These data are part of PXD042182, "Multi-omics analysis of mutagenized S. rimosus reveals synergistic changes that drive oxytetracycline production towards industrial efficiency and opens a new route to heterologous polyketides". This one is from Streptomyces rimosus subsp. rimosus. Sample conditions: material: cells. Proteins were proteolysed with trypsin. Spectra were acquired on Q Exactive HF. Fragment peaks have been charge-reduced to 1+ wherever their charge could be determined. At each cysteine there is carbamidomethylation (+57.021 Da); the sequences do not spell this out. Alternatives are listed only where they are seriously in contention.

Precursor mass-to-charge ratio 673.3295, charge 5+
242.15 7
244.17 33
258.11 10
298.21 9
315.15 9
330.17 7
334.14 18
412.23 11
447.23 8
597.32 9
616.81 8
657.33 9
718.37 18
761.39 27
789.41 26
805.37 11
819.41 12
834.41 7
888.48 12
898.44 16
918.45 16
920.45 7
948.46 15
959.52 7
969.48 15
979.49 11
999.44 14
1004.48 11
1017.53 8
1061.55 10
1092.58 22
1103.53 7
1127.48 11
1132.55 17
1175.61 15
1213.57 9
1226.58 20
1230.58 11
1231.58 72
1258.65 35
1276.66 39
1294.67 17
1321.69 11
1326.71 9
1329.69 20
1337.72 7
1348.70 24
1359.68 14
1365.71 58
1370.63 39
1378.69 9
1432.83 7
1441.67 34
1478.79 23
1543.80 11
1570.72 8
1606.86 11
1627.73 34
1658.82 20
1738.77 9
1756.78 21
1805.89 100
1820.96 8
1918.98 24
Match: KHYHVWAGLTTALQEGEAGSGAEAHGPEAYPK
Estimated confidence: 99%
Molecular formula: C150H220N42O47; Calculated mass: 3361.6116 Da; Precursor error: -0.1 ppm; Intensity explained: 44%; Protein match: Demethylspheroidene O-methyltransferase (crtF1, A0ABY3YU44); Protein's organism: Streptomyces rimosus; Precursor neutral mass: 3361.611 Da
Peak assignments: 242.15 -> internal-LQ, 244.17 -> y2, 258.11 -> internal-QE, 315.15 -> internal-WAG, 597.32 -> b10^2+, 761.39 -> y7, 805.37 -> y17-18^2+, 834.41 -> b6-17, 898.44 -> y8, 969.48 -> y9, 979.49 -> b8, 1092.58 -> b9, 1175.61 -> b10-18, 1226.58 -> y12, 1276.66 -> b11-18, 1294.67 -> b11, 1337.72 -> a12, 1365.71 -> b12, 1370.63 -> y14, 1441.67 -> y15, 1478.79 -> b13, 1570.72 -> y16, 1606.86 -> b14, 1627.73 -> y17, 1738.77 -> y18-18, 1756.78 -> y18